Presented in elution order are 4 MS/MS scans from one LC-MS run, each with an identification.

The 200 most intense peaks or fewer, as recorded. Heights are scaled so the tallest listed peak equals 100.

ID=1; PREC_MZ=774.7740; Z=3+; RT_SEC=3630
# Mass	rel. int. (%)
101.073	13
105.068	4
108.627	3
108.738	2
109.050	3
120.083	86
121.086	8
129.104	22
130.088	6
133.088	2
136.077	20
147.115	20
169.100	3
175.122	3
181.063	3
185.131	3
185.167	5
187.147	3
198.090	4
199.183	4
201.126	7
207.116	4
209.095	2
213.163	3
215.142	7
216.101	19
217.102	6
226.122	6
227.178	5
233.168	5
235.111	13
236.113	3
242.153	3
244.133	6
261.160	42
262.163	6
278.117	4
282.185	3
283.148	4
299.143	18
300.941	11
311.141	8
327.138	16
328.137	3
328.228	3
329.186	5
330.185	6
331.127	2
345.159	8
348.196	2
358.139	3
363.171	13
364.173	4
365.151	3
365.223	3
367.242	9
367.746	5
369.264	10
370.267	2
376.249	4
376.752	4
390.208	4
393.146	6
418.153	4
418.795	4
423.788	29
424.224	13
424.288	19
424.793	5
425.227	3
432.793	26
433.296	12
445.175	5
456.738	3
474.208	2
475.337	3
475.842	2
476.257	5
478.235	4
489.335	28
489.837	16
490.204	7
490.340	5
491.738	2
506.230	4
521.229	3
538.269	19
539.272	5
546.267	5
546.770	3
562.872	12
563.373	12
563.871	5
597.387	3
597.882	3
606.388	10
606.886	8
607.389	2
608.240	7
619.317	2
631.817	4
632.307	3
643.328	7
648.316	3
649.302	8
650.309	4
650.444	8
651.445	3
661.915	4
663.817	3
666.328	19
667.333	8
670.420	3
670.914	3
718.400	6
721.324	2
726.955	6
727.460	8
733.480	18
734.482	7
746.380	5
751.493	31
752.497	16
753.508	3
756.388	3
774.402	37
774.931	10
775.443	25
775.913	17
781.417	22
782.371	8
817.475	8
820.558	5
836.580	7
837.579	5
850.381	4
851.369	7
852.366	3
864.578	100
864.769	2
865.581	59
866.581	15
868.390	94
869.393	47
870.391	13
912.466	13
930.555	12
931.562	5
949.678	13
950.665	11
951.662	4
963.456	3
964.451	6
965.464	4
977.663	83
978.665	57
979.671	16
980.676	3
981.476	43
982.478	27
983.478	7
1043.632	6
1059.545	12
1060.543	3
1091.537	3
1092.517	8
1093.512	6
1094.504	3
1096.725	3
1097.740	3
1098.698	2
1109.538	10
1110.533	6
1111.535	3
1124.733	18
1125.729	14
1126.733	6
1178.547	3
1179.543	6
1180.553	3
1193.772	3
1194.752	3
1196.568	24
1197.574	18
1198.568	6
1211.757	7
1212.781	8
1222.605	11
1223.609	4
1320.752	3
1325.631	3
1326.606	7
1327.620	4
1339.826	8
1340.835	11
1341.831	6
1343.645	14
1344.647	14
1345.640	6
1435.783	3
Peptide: LVRPALTLIFSQLSDQNYNK with an M+2 precursor
Estimated probability: 99%
Other candidates: none close
Backbone bonds with an ion: 15 of 19
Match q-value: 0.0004
Labelled peaks: 101.073 (imm. Q), 120.083 (imm. F), 121.086 (imm. F 13C), 129.104 (y1-18), 130.088 (y1-17), 136.077 (imm. Y), 147.115 (y1), 169.100 (internal-PA), 185.131 (internal-AL), 185.167 (a2), 187.147 (internal-LT-28), 198.090 (internal-SQ-18), 199.183 (internal-LI-28), 201.126 (internal-LS), 207.116 (internal-FS-28), 213.163 (b2), 215.142 (internal-LT), 216.101 (internal-SQ), 217.102 (internal-FS-18), 227.178 (internal-LI), 235.111 (internal-FS), 236.113 (internal-FS 13C), 242.153 (internal-QL), 244.133 (y2-17), 261.160 (y2), 262.163 (y2 13C), 278.117 (internal-NY), 282.185 (internal-PAL), 328.228 (internal-LTL), 329.186 (internal-SQL), 330.185 (internal-IFS-18), 331.127 (internal-SDQ), 345.159 (internal-FSQ-18), 348.196 (internal-IFS), 358.139 (internal-DQN), 363.171 (internal-FSQ), 364.173 (internal-FSQ 13C), 367.242 (b7-18^2), 367.746 (b7-18^2 13C), 369.264 (b3), 370.267 (b3 13C), 376.249 (b7^2), 376.752 (b7^2 13C), 423.788 (b8-18^2), 424.224 (y3), 424.288 (b8-18^2 13C), 424.793 (b8-18^2 13C2), 425.227 (y3 13C), 432.793 (b8^2), 433.296 (b8^2 13C), 445.175 (internal-SDQN), 476.257 (internal-IFSQ), 489.335 (b9^2), 489.837 (b9^2 13C), 490.340 (b9^2 13C2), 538.269 (y4), 539.272 (y4 13C), 546.267 (y9-18^2), 546.770 (y9-18^2 13C), 562.872 (b10^2), 563.373 (b10^2 13C), 563.871 (b10^2 13C2), 597.387 (b11-18^2), 606.388 (b11^2), 606.886 (b11^2 13C), 607.389 (b11^2 13C2), 649.302 (y5-17), 650.309 (y5-17 13C), 650.444 (b6), 651.445 (b6 13C), 663.817 (y11-17^2), 666.328 (y5), 667.333 (y5 13C), 670.420 (b12^2), 726.955 (b13^2), 727.460 (b13^2 13C), 733.480 (b7-18), 734.482 (b7-18 13C), 751.493 (b7), 752.497 (b7 13C), 753.508 (b7 13C2), 836.580 (a8), 837.579 (a8 13C), 850.381 (y7-18), 851.369 (y7-17), 852.366 (y7-17 13C), 864.578 (b8), 865.581 (b8 13C), 866.581 (b8 13C2), 868.390 (y7), 869.393 (y7 13C), 870.391 (y7 13C2), 964.451 (y8-17), 977.663 (b9), 978.665 (b9 13C), 979.671 (b9 13C2), 980.676 (b9 13C3), 981.476 (y8), 982.478 (y8 13C), 983.478 (y8 13C2), 1092.517 (y9-17), 1093.512 (y9-17 13C), 1109.538 (y9), 1110.533 (y9 13C), 1111.535 (y9 13C2), 1124.733 (b10), 1125.729 (b10 13C), 1126.733 (b10 13C2), 1179.543 (y10-17), 1180.553 (y10-17 13C), 1196.568 (y10), 1197.574 (y10 13C), 1198.568 (y10 13C2), 1211.757 (b11), 1325.631 (y11-18), 1326.606 (y11-17), 1327.620 (y11-17 13C), 1339.826 (b12), 1340.835 (b12 13C), 1341.831 (b12 13C2), 1343.645 (y11), 1344.647 (y11 13C), 1345.640 (y11 13C2)

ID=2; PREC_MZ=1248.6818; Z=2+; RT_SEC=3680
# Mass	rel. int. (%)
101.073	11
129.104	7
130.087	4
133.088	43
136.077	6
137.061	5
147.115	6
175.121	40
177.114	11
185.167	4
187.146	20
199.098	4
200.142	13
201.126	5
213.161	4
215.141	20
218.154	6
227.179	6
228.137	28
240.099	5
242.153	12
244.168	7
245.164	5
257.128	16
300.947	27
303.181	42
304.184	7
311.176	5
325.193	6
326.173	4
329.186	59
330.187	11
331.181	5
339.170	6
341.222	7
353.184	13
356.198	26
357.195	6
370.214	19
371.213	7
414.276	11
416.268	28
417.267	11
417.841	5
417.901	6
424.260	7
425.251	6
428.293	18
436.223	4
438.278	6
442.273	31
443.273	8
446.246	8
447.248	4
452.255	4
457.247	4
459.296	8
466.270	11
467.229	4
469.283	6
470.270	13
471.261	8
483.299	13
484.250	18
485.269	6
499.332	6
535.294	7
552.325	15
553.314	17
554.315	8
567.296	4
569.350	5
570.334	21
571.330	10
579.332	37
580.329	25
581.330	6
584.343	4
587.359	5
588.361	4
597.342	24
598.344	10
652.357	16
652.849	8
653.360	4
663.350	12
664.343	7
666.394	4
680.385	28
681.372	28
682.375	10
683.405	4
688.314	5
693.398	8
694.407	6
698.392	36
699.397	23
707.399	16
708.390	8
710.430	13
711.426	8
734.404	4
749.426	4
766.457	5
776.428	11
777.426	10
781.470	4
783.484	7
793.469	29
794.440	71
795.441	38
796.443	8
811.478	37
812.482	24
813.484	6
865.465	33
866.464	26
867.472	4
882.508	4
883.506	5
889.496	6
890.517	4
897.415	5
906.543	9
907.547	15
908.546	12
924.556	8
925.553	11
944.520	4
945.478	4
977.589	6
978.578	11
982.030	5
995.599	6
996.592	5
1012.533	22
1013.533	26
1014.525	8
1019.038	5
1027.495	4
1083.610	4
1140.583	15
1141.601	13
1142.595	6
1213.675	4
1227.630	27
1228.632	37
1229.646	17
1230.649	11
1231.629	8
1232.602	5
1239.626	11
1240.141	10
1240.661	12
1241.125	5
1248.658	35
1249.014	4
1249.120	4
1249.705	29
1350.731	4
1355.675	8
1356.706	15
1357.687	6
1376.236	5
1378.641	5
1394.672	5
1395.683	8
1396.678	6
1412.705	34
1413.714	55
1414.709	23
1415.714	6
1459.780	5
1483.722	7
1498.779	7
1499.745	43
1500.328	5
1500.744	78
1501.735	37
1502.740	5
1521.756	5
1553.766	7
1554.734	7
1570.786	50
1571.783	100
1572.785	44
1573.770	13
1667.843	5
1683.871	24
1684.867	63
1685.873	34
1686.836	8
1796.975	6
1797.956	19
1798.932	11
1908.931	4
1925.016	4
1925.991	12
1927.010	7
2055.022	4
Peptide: TINLQQIIASGQSQFASQYIQR with an M+2 precursor
Estimated probability: 98%
Other candidates: none close
Backbone bonds with an ion: 19 of 21
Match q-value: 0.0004
Labelled peaks: 101.073 (imm. Q), 136.077 (imm. Y), 175.121 (y1), 187.146 (a2), 200.142 (internal-IN-28), 215.141 (b2), 227.179 (internal-II), 228.137 (internal-IN), 242.153 (internal-LQ), 257.128 (internal-QQ), 303.181 (y2), 304.184 (y2 13C), 311.176 (b3-18), 329.186 (b3), 330.187 (b3 13C), 341.222 (internal-INL), 356.198 (internal-NLQ), 370.214 (internal-LQQ), 414.276 (a4), 416.268 (y3), 424.260 (b4-18), 425.251 (b4-17), 442.273 (b4), 443.273 (b4 13C), 469.283 (internal-INLQ), 483.299 (internal-LQQI), 552.325 (b5-18), 570.334 (b5), 579.332 (y4), 680.385 (b6-18), 681.372 (b6-17), 682.375 (b6-17 13C), 698.392 (b6), 699.397 (b6 13C), 707.399 (y5), 783.484 (a7), 793.469 (b7-18), 811.478 (b7), 812.482 (b7 13C), 813.484 (b7 13C2), 865.465 (y7), 866.464 (y7 13C), 867.472 (y7 13C2), 906.543 (b8-18), 907.547 (b8-17), 908.546 (b8-17 13C), 924.556 (b8), 925.553 (b8 13C), 977.589 (b9-18), 978.578 (b9-17), 995.599 (b9), 1012.533 (y8), 1013.533 (y8 13C), 1140.583 (y9), 1227.630 (y10), 1228.632 (y10 13C), 1229.646 (y10 13C2), 1230.649 (y10 13C3), 1355.675 (y11), 1395.683 (y12-17), 1396.678 (y12-17 13C), 1412.705 (y12), 1413.714 (y12 13C), 1414.709 (y12 13C2), 1415.714 (y12 13C3), 1499.745 (y13), 1500.744 (y13 13C), 1501.735 (y13 13C2), 1502.740 (y13 13C3), 1553.766 (y14-17), 1570.786 (y14), 1571.783 (y14 13C), 1572.785 (y14 13C2), 1683.871 (y15), 1684.867 (y15 13C), 1685.873 (y15 13C2), 1925.016 (y17)

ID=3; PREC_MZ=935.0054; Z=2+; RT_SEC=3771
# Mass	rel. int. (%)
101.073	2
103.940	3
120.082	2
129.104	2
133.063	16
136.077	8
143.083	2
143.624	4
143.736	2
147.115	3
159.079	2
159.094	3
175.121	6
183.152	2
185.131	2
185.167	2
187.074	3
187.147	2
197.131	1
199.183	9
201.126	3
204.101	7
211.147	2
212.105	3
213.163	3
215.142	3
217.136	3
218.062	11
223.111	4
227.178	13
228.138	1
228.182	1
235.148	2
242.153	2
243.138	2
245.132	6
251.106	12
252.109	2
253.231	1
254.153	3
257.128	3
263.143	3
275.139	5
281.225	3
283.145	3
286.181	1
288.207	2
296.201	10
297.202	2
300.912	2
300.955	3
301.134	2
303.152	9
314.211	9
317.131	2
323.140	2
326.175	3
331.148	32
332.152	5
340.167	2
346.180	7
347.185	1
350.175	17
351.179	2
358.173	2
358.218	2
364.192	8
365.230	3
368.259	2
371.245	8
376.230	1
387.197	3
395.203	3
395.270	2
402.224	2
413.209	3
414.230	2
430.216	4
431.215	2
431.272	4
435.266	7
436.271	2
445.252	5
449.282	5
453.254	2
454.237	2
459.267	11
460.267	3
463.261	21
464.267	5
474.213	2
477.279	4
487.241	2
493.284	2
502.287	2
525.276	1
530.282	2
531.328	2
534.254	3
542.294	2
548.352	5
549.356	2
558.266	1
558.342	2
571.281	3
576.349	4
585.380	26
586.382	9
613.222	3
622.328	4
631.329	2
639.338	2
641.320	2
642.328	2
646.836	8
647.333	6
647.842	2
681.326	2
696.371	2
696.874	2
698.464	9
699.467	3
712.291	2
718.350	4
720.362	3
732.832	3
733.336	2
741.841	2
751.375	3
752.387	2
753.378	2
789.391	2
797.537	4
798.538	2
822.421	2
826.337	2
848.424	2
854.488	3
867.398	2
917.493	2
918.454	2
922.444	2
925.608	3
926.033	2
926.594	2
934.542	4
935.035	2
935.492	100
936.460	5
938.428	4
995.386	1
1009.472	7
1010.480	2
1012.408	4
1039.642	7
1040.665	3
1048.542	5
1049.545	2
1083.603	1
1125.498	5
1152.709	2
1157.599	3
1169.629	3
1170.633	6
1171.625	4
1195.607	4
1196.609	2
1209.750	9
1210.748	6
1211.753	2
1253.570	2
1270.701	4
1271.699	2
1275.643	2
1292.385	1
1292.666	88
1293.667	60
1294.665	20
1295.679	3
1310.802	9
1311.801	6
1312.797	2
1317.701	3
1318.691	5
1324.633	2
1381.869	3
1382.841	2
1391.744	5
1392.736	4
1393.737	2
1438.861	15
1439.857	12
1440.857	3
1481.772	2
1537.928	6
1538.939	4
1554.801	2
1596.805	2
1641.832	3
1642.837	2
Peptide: ILSYVPFISQSMMPVR with an M+1 precursor
Estimated probability: 99%
Other candidates: none close
Backbone bonds with an ion: 11 of 15
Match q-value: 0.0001
Labelled peaks: 101.073 (imm. Q), 120.082 (imm. F), 136.077 (imm. Y), 175.121 (y1), 199.183 (a2), 227.178 (b2), 228.182 (b2 13C), 296.201 (b3-18), 297.202 (b3-18 13C), 314.211 (b3), 346.180 (internal-LSY-18), 347.185 (internal-LSY-18 13C), 350.175 (internal-SYV), 351.179 (internal-SYV 13C), 358.218 (internal-PFI), 364.192 (internal-LSY), 371.245 (y3), 445.252 (internal-PFIS), 449.282 (a4), 459.267 (b4-18), 460.267 (b4-18 13C), 463.261 (internal-LSYV), 464.267 (internal-LSYV 13C), 477.279 (b4), 502.287 (y4), 548.352 (a5), 549.356 (a5 13C), 558.342 (b5-18), 576.349 (b5), 646.836 (y11^2), 647.333 (y11^2 13C), 696.371 (y12^2), 696.874 (y12^2 13C), 720.362 (y6), 848.424 (y7), 1048.542 (y9), 1049.545 (y9 13C), 1195.607 (y10), 1196.609 (y10 13C), 1275.643 (y11-17), 1292.666 (y11), 1293.667 (y11 13C), 1294.665 (y11 13C2), 1295.679 (y11 13C3), 1391.744 (y12), 1392.736 (y12 13C), 1393.737 (y12 13C2), 1554.801 (y13), 1641.832 (y14), 1642.837 (y14 13C)

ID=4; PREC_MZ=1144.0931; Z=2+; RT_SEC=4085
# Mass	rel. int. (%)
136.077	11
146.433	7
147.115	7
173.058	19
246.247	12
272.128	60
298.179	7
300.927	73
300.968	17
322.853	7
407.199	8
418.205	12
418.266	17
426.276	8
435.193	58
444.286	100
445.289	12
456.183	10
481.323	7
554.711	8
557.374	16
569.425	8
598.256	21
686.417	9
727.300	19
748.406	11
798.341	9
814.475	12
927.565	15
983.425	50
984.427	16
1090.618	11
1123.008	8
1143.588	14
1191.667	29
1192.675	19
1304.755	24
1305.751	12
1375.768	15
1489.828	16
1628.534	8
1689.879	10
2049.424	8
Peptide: [Carbamyl]-EVYYEANAITYLQELPSIK
Estimated probability: 90%
Other candidates: none close
Backbone bonds with an ion: 16 of 18
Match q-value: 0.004
Labelled peaks: 136.077 (imm. Y), 147.115 (y1), 173.058 (b1), 272.128 (b2), 298.179 (internal-LPS), 407.199 (a3), 426.276 (y4-18), 435.193 (b3), 444.286 (y4), 445.289 (y4 13C), 456.183 (internal-YYE), 557.374 (y5), 598.256 (b4), 686.417 (y6), 727.300 (b5), 798.341 (b6), 814.475 (y7), 927.565 (y8), 983.425 (b8), 984.427 (b8 13C), 1090.618 (y9), 1191.667 (y10), 1192.675 (y10 13C), 1304.755 (y11), 1305.751 (y11 13C), 1375.768 (y12), 1489.828 (y13)

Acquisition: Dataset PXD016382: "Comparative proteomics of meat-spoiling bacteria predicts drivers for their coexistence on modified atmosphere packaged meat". Five meat-spoiling bacteria (Brochothrix thermosphacta and four lactic acid bacteria of the genera Carnobacterium and Leuconostoc) were grown in a meat simulation medium under constant aeration with air, 100% N2, 30% CO2/70% O2 or 30% CO2/70% N2. The study asks how oxygen and carbon dioxide reshape each species' proteome, using label-free quantitative proteomics of exponential-phase cells from triplicate cultures. Recorded for this sample: material: bacterial cells; medium: meat simulation medium; time: exponential growth phase. Proteins were digested with trypsin. Spectra were recorded on Q Exactive HF-X using HCD fragmentation.